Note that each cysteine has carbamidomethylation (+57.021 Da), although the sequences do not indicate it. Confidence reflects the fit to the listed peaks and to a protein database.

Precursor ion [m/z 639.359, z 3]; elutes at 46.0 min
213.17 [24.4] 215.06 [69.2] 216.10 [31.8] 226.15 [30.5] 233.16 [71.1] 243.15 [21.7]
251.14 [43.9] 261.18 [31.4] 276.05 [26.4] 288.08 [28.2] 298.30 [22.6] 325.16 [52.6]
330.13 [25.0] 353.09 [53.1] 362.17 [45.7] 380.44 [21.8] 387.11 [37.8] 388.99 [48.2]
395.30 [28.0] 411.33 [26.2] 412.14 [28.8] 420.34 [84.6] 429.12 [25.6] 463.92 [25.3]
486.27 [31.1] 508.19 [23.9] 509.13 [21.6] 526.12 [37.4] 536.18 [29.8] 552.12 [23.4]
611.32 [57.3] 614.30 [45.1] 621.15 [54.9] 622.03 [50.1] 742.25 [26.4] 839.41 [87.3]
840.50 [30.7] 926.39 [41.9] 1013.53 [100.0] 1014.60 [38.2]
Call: TIFISQNVSSPQQVVLR [99%]
Mods: none; Formula: C85H142N24O26; Calculated mass: 1915.0527 Da; Share of listed intensity explained: 43%; Measured neutral mass: 1915.055 Da; Residues whose order the peaks leave open: T1-I2, I4-V8, L16-R17
Labelled peaks:
215.06: b2
288.08: y2
362.17: b3
387.11: y3
420.34: y7²⁺
463.92: y8²⁺
486.27: y4
614.30: y5
742.25: y6
839.41: y7
840.50: y7+i
926.39: y8
1013.53: y9
1014.60: y9+i

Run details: Sample: Bacillus subtilis subsp. subtilis NCIB 3610 = ATCC 6051 = DSM 10. The sample: strain: NCIB 3610; material: pellicle biofilm cells; time: 28 h. The digestion used trypsin. Tandem mass spectra were obtained by HCD. Fragment tolerance: 0.5 m/z.